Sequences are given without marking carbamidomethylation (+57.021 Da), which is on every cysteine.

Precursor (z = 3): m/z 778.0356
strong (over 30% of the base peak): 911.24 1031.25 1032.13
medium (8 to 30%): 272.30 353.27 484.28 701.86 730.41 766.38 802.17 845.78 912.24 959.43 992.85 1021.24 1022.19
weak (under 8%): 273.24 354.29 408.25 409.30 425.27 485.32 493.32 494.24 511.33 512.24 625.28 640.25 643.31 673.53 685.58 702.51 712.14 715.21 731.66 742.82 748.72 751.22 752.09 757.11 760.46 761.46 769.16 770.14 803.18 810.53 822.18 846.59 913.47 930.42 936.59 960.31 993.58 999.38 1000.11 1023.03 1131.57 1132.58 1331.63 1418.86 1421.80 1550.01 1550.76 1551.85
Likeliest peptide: SGM(+15.99)GYMSTVGYTGIEPGIKDPR
Chance of being right: 0.98
Modified residues: oxidation on M3
Theoretical neutral mass: 2331.0875 Da
Precursor mass error: -1.1 ppm
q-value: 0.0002
Measured neutral mass: 2331.085 Da
Fragment assignments:
b20^2+: 1031.25
y17^2+: 911.24
y2: 272.30
y19^2+: 1021.24
y16^2+: 845.78
b7 or y20^3+: 730.41
a5: 484.28
y18^2+: 992.85
y13^2+: 701.86
a10: 959.43
y15^2+: 802.17
b5: 512.24
b11-H2O: 1132.58
b15: 1550.76
b15 isotope: 1551.85
b9: 930.42
b6: 643.31
b6-H2O: 625.28
b5-H2O: 494.24
y12^2+: 673.53
y6: 685.58
b14: 1421.80

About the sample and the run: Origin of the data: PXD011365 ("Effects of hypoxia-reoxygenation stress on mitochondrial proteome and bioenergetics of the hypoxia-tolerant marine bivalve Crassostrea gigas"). organism=Magallana gigas. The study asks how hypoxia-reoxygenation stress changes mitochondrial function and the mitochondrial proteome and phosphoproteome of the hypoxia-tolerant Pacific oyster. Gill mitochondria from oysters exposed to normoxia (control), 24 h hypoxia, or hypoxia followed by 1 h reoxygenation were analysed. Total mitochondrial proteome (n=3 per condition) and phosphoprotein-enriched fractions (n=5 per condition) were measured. Sample details: material: gill mitochondria; extract: phosphoprotein-enriched mitochondrial proteins. Enzyme: trypsin. Fragment tolerance: 0.5 m/z.